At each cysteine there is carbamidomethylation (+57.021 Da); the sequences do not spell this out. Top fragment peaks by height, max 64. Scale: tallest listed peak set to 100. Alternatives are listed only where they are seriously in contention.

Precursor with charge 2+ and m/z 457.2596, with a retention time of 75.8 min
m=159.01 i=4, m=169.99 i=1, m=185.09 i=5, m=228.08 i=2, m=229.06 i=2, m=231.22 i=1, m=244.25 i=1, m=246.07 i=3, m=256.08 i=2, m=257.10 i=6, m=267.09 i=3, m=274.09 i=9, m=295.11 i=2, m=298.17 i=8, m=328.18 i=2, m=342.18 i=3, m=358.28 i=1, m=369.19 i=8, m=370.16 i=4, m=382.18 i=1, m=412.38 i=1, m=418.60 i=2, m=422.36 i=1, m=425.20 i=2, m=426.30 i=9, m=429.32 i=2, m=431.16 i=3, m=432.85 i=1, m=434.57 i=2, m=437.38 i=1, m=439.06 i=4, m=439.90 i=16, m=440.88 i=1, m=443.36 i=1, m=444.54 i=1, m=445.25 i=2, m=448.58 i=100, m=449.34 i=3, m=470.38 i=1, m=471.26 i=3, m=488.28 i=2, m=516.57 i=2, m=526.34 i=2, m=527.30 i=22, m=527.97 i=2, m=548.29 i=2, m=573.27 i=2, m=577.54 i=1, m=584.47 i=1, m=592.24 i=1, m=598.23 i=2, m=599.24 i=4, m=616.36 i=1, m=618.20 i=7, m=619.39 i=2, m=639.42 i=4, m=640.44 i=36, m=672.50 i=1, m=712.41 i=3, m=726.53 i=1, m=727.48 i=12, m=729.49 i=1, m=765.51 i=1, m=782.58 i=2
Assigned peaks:
  185.09 y1
  298.17 y2
  426.30 y3
  527.30 y4
  640.44 y5
  727.48 y6
  274.09 b2
  256.08 b2-H2O
  257.10 b2-NH3
  369.19 b3-H2O
  599.24 b5-NH3
  712.41 b6-NH3
  246.07 a2
  448.58 parent-H2O^2+
First choice: WSITQLR[Label:13C(6)15N(4)]
Confidence: about even, 50%
Alternatives: WSITQIR[Label:13C(6)15N(4)] (about even, 50%)
I/L variants: identical fragment masses.
Precursor neutral mass: 912.505 Da

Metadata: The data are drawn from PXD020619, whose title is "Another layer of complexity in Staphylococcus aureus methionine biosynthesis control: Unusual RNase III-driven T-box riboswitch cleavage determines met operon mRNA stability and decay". Sample origin: Staphylococcus aureus subsp. aureus str. Newman. Protease for the digest: trypsin. Acquired with CID fragmentation. Fragment m/z values are accurate only to about 0.5.